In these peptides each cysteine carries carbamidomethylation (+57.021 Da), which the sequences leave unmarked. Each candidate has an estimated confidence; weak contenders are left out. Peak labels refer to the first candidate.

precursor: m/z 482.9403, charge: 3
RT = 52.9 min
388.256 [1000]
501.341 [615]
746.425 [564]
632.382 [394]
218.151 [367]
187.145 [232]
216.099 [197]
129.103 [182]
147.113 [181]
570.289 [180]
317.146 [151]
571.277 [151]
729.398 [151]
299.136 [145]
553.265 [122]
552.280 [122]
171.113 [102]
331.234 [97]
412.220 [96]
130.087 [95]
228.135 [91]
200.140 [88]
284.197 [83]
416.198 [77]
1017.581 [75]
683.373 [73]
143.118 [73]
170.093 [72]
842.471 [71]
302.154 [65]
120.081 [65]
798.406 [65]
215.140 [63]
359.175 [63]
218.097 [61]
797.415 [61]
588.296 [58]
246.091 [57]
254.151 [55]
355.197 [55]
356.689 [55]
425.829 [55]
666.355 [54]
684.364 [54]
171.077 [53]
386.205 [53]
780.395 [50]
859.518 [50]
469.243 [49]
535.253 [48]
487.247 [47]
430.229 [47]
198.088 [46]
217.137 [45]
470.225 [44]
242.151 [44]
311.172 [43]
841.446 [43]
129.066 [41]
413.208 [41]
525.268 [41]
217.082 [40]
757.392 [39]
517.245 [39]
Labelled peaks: {"147.113": "y1 +K", "218.151": "y2 +A", "331.234": "y3 +L", "388.256": "y4 +G", "501.341": "y5 +L", "632.382": "y6 +M", "746.425": "y7 +N", "1017.581": "y10 +GTL", "216.099": "b2 +TN", "317.146": "b3 +T", "430.229": "b4 +I", "487.247": "b5 +G", "588.296": "b6 +T", "129.103": "y1-H2O", "130.087": "y1-NH3", "200.140": "y2-H2O", "729.398": "y7-NH3", "198.088": "b2-H2O", "299.136": "b3-H2O", "412.220": "b4-H2O", "413.208": "b4-NH3", "469.243": "b5-H2O", "470.225": "b5-NH3", "570.289": "b6-H2O", "571.277": "b6-NH3", "683.373": "b7-H2O", "684.364": "b7-NH3", "797.415": "b8-H2O", "798.406": "b8-NH3", "143.118": "internal IG-CO", "171.113": "internal IG", "187.145": "internal TI-CO", "215.140": "internal TI", "218.097": "internal NM-CO", "228.135": "internal LN", "242.151": "internal GLA", "246.091": "internal NM", "284.197": "internal LGL", "302.154": "internal MLG", "359.175": "internal LNM", "386.205": "internal NTIG", "416.198": "internal NMLG"}
Candidate sequences:
- TNTIGTLNMLGLAK (0.99)
PTMs: none | Elemental formula: C62H111N17O20S | Mass error: +5.4 ppm | Matched intensity: 83% | Bonds covered: 12 of 13 | Species: Homo sapiens | Order not fixed by the main ion series: T1-N2

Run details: Species: Homo sapiens. The digest was prepared with trypsin. The spectra were recorded with HCD fragmentation.